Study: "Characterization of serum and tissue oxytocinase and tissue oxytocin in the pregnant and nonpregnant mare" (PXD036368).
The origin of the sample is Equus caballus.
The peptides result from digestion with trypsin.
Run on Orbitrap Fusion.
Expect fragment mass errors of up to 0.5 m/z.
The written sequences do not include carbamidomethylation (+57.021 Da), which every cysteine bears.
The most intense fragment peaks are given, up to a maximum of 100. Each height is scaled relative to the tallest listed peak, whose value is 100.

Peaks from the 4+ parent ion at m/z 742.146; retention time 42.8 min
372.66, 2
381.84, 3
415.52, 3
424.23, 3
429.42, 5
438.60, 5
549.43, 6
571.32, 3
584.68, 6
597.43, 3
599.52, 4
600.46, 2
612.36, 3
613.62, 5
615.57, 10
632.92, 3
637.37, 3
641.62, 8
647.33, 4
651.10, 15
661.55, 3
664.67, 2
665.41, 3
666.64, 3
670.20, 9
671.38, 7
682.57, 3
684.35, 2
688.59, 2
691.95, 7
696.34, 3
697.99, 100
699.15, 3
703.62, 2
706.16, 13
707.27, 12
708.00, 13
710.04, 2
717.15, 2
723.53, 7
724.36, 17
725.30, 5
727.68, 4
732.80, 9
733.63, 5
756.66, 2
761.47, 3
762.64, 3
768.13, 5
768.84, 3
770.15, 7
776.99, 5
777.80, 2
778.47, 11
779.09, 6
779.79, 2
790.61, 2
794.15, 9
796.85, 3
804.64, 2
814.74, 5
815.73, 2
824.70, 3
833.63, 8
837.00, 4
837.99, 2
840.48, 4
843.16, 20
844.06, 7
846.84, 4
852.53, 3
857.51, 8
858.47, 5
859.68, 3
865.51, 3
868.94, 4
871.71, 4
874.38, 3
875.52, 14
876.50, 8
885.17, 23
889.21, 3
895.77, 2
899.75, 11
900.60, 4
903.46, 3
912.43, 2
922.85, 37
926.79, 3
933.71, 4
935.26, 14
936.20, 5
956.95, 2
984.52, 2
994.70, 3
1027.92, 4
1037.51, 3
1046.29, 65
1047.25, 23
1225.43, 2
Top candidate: AEIDGLKGQNAALEAAIADAEQRGELAIK
Match probability: 0.99
Close rivals: none
Modified residues: none
Source protein: Keratin, type II cytoskeletal 8 (KRT8, A0A5F5PVN6)
Residues: 325-353
Measured neutral mass: 2964.555 Da
Order taken from the database: A1-E2, D4-Q9, N10-A11, A15-I17, D19-K29
Explained peaks: 615.57 y(11)++, 651.10 y(12)++, 706.16 b(14)++, 732.80 b(15)-H2O++ or b(15)-NH3++, 778.47 y(15)++, 833.63 b(17)++, 843.16 y(16)++, 885.17 y(26)+++, 899.75 y(17)++, 912.43 b(9), 922.85 y(27)+++, 935.26 y(18)++